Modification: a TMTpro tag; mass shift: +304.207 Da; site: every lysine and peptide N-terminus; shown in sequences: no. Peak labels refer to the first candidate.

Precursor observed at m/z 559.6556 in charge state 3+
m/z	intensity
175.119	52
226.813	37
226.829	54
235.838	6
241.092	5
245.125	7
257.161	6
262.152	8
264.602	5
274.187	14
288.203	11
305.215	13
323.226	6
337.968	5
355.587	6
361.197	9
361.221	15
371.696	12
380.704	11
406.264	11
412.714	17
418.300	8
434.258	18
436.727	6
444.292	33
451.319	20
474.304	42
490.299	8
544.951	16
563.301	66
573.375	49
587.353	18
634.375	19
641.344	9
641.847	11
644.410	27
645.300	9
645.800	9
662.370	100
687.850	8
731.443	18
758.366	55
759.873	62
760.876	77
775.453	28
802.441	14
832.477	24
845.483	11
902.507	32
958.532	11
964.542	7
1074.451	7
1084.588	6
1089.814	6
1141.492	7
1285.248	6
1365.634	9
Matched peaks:
175.119: y1 +R
262.152: y2 +S
361.221: y3 +V
474.304: y4 +I
573.375: y5 +V
644.410: y6 +A
731.443: y7 +S
845.483: y8 +N
902.507: y9 +G
434.258: b1 +E
563.301: b2 +E
662.370: b3 +V
775.453: b4 +L
832.477: b5 +G
245.125: y2-NH3
406.264: a1
634.375: a3
305.215: intact tag
Leading candidate: EEVLGNSAVIVSR [99%]
Modifications: only the fixed ones
Elemental formula: C66[13C]7H126N18[15N]2O24
Calculated monoisotopic mass: 1675.9429 Da
Share of listed intensity explained: 46%
Bond coverage: 12 of 12
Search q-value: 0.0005
Taxon: Bdellovibrio bacteriovorus
Measured neutral mass: 1675.945 Da

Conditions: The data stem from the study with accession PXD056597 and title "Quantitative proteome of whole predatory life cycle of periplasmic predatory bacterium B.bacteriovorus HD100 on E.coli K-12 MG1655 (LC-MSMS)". This sample is of Bdellovibrio bacteriovorus HD100 origin. Proteolysis was carried out with trypsin. Spectra from Orbitrap Fusion Lumos.